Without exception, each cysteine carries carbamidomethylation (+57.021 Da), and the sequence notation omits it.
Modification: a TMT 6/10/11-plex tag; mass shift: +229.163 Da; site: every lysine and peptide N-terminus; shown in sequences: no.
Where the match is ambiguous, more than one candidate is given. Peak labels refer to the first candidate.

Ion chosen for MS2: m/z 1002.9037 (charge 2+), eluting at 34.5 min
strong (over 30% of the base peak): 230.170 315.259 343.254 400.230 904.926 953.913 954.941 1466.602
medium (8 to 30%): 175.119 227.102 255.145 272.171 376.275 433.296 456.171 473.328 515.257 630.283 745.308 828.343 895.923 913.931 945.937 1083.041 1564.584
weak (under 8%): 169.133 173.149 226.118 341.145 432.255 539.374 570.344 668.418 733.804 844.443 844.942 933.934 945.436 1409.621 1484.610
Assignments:
175.119  y1+
226.118  internal GAP
230.170  cleaved tag
255.145  y2-NH3+
272.171  y2+
315.259  a1+
341.145  internal DGAP
343.254  b1+
400.230  y4+
515.257  y5+
539.374  b3+
630.283  y6+
668.418  b4+
745.308  y7+
828.343  y8-H3PO4+
953.913  precursor-H3PO4++
1564.584  y14-H3PO4+
ID: IPVEES(ph)DT(ph)DDDGAPR [99%]
Monoisotopic mass: 2003.7965 Da | Backbone bonds with an ion: 9 of 14 | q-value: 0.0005 | Source protein: 60S ribosomal export protein NMD3 (nmd3, Q5BLF0) | Residues: 465-479 | Protein's organism: Danio rerio

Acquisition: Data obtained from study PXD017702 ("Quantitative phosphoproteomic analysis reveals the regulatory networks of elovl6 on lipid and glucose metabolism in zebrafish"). Organism of origin: Danio rerio. Recorded for this sample: material: liver; extract: IMAC phosphopeptide enrichment; tmt mix: wild type and elovl6 knockout livers. Protease used: trypsin. The spectra come from Q Exactive Plus, and fragmentation was by HCD.